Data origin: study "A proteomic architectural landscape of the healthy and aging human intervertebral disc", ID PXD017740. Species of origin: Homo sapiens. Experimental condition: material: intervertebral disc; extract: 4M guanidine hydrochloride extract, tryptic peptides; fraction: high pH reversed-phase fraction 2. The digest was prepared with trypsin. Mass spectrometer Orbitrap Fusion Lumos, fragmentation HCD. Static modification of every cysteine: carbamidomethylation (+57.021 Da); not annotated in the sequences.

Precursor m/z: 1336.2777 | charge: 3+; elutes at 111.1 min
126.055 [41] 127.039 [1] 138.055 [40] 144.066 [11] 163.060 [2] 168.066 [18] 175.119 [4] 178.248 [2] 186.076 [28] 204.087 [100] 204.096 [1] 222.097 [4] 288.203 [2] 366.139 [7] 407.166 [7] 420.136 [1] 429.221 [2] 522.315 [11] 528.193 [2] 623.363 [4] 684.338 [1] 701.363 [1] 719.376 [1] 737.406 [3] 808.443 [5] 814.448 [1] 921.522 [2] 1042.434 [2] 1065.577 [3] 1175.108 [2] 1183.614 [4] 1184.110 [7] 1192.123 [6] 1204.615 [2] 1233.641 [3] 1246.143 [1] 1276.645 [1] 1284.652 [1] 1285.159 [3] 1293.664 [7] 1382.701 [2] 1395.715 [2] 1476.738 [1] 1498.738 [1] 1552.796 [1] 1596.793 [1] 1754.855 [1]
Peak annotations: 138.055: HexNAc fragment | 144.066: HexNAc fragment | 168.066: HexNAc-2H2O | 175.119: y1 | 186.076: HexNAc-H2O | 204.087: HexNAc | 288.203: y2 | 366.139: HexHexNAc | 522.315: y4 | 528.193: Hex2HexNAc | 623.363: y5 | 701.363: b7-H2O | 719.376: b7 | 737.406: y6 | 808.443: y7 | 814.448: b8-H2O | 921.522: y8 | 1065.577: y10 | 1192.123: Y0 2+ | 1204.615: b12 | 1276.645: y12-H2O | 1293.664: Y1 2+
Shortlist:
1. LGLSFNSISAVDN[Glycan:HexNAc4Hex5]GSLANTPHLR isolated at M+1, probability 90%
PTMs: an N-glycan of composition HexNAc4Hex5 on N13; Formula: C165H269N35O79; Calculated mass: 4004.8108 Da; Explained intensity: 73%; Backbone bonds with an ion: 10 of 22; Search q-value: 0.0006; Source protein: Decorin (DCN, P07585); Species: Homo sapiens; Measured neutral mass: 4005.811 Da (M+1 peak); Residues the ladder does not order: L1-S7, I8-D12, G14-S15, P20-H21